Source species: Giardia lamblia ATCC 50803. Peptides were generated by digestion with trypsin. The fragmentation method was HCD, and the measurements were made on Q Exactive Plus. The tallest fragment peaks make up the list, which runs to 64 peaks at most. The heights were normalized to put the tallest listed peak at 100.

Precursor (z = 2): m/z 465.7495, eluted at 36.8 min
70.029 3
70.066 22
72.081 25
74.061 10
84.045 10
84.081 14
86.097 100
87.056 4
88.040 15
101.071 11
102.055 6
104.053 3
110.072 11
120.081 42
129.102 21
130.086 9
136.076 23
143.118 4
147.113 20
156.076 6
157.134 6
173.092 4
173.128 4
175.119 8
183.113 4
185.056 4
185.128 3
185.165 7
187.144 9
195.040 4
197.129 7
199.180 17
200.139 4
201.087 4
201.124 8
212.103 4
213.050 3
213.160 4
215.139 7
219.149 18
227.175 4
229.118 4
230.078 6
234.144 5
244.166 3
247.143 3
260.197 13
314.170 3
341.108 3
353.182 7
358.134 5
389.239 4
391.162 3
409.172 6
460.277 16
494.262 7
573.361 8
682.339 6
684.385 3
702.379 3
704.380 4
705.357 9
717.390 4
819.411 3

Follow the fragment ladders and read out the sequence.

Precursor (2+) at m/z 465.7495: neutral mass 929.484 Da.

y series, C-terminal end first, starting from the mass of water plus a proton (19.018):
y1 147.113: +128.095 = K
y2 260.197: +113.084 = L/I
y3 389.239: +129.042 = E
y4 460.277: +71.038 = A
y5 573.361: +113.084 = L/I
Last y -> MH+ (whole peptide): 357.13 = a gap, not read here

b series | from N-terminus | start H+ (1.007):
b2 230.078: +229.071 = perhaps D + N (order unknown)
b3 358.134: +128.056 = Q

Partial sequence: <gap 229.071>QLAELK. Each L may be isoleucine.

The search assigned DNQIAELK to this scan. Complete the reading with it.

- DN: calculated 229.070, observed 229.071
Whole peptide: calculated 929.482 Da, measured 929.484.

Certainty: 99%
Annotation: 147.11 is y1, 260.20 is y2, 389.24 is y3, 460.28 is y4, 573.36 is y5, 230.08 is b2, 358.13 is b3, 129.10 is y1-H2O, 130.09 is y1-NH3, 213.05 is b2-NH3, 341.11 is b3-NH3, 88.04 is a1, 314.17 is internal IAE, 84.05 is E-H2O immonium, 84.08 is K-NH3 immonium, 86.10 is L/I immonium, 87.06 is N immonium, 101.07 is Q immonium, 102.06 is E immonium